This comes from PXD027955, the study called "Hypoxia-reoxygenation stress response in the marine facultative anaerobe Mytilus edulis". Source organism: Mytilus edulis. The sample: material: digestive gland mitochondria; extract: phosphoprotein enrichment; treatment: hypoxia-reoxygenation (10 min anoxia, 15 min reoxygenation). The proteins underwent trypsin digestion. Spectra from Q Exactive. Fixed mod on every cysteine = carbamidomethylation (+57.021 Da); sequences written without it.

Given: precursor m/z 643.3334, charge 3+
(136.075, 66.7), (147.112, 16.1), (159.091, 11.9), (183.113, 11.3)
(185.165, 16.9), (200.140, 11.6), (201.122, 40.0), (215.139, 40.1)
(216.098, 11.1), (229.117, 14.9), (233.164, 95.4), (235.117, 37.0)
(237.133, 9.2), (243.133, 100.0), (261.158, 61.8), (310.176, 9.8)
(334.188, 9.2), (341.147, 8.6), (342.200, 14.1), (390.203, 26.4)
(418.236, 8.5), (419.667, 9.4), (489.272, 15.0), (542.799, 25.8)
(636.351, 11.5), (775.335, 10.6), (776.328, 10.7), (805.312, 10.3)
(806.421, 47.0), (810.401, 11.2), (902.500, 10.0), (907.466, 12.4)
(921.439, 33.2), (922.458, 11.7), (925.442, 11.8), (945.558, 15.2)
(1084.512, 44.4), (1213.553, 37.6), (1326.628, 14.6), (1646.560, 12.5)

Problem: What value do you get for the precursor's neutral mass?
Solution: The calculation (m/z − 1.00728) × 3 returns 1926.978 Da.

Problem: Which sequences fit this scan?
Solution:
1. IFIEVLEYDYPHVYK: 99%

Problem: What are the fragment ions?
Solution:
internal-IE	243.133
a2+	233.164
Y immonium	136.075
b2+	261.158
y6+	806.421
y8+	1084.512
internal-IE-CO	215.139
internal-EV-CO	201.122
y9+	1213.553
internal-PH	235.117
y7+	921.439
internal-FIE	390.203
y1+	147.112
internal-FIEV	489.272
internal-EV	229.117
y10+	1326.628
internal-IEV	342.200
y2+	310.176
internal-HV	237.133
internal-PHV	334.188

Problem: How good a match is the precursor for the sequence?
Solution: Error in ppm: +0.8 (calculated m/z 643.3329).